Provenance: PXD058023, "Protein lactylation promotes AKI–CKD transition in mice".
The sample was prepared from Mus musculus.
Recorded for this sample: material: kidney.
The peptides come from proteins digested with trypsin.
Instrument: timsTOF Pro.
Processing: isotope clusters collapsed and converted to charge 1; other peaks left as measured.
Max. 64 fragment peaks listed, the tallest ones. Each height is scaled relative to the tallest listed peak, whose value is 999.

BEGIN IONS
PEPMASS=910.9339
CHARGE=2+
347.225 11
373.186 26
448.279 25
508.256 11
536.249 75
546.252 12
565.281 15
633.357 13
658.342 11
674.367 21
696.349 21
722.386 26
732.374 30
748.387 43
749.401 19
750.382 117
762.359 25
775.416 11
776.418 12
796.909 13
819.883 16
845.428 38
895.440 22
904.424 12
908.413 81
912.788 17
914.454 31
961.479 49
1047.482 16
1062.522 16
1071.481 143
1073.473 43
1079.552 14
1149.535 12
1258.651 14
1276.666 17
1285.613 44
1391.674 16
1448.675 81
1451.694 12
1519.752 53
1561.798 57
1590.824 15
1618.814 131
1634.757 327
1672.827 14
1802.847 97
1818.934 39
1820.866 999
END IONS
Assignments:
347.225  y3
373.186  b3
448.279  y4
508.256  a4
536.249  b4
633.357  y6
722.386  a5
732.374  b5-H2O
748.387  y7
750.382  b5
895.440  b6-H2O
908.413  y8
1071.481  y9
1073.473  b7
1285.613  y10
1448.675  y11
1634.757  y12
Top hit: SVWYK[+86.0368]YC[+57.0215]DNATSLK (0.90)
PTMs: hydroxyisobutyrylation on K5 and carbamidomethylation on C7; Precursor mass error: +4.5 ppm; Share of listed intensity explained: 38%; Bond coverage: 9 of 13; Species: Mus musculus; Neutral mass: 1819.853 Da